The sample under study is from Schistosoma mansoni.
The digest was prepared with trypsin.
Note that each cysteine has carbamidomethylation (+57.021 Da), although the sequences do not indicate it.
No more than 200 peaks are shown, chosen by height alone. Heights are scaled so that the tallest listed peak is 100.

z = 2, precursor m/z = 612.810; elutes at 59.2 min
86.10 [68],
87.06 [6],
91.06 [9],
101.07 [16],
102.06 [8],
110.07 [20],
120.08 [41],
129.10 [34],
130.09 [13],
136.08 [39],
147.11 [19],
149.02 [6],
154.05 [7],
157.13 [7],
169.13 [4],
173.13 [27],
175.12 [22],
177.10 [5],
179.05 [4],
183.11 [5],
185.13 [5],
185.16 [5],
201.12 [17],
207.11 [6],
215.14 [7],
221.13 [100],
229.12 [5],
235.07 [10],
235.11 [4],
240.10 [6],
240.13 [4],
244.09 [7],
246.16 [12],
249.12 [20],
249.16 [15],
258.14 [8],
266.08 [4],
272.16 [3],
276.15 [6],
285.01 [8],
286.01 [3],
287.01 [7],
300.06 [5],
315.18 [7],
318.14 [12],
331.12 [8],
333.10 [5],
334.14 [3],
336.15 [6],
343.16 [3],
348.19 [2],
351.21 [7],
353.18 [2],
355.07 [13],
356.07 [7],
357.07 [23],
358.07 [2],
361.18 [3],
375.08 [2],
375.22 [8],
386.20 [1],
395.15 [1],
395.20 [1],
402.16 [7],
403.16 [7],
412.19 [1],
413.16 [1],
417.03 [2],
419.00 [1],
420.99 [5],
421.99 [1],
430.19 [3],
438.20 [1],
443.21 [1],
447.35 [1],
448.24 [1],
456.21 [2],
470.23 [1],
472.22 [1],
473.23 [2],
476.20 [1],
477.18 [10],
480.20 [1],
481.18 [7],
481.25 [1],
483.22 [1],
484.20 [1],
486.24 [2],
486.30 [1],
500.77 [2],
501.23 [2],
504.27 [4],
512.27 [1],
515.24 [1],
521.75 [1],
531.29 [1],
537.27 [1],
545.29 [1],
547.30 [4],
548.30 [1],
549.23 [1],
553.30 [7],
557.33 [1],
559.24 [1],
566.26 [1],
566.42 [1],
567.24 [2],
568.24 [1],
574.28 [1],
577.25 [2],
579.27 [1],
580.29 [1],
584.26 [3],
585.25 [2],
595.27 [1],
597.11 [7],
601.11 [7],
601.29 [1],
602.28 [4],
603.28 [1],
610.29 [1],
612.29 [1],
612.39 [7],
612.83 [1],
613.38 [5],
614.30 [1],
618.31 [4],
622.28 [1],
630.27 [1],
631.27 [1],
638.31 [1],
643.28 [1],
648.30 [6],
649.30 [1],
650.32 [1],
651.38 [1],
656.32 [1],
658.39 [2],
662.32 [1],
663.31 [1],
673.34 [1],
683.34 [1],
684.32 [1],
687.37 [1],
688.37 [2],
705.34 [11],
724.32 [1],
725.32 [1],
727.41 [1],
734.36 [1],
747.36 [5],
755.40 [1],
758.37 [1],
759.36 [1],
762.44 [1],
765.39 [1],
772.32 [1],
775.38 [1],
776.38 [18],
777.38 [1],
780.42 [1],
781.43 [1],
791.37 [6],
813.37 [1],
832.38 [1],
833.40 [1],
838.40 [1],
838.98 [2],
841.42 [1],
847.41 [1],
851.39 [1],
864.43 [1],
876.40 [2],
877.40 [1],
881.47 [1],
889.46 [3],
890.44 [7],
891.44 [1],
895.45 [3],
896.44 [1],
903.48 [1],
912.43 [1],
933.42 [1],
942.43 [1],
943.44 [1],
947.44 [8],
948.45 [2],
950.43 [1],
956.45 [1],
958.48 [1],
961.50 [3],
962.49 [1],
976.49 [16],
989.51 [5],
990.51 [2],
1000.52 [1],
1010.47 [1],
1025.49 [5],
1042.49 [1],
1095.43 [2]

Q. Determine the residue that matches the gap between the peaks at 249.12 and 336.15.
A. The gap amounts to 87.03; the matching residue is serine (S) at residue mass 87.03.

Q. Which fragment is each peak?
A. 147.11 = y(1) +K, 276.15 = y(2) +E, 375.22 = y(3) +V, 504.27 = y(4) +E, 618.31 = y(5) +N, 705.34 = y(6) +S, 776.38 = y(7) +A, 889.46 = y(8) +L, 976.49 = y(9) +S, 249.12 = b(2) +TF, 336.15 = b(3) +S, 129.10 = y(1)-H2O, 130.09 = y(1)-NH3, 258.14 = y(2)-H2O, 601.29 = y(5)-NH3, 758.37 = y(7)-H2O, 759.36 = y(7)-NH3, 958.48 = y(9)-H2O, 318.14 = b(3)-H2O, 832.38 = b(8)-H2O, 221.13 = a(2), 272.16 = internal SLA, 331.12 = internal SNE, 343.16 = internal NEV, 348.19 = internal FSL, 386.20 = internal LASN, 402.16 = internal ASNE, 430.19 = internal SNEV, 86.10 = imm. L/I, 87.06 = imm. N, 102.06 = imm. E, 120.08 = imm. F, 777.38 = y(7) iso1

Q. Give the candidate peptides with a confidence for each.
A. TFSLASNEVEK
Conf.: firm, 99%
Could also be: none close

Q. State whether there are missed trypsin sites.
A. The peptide contains none.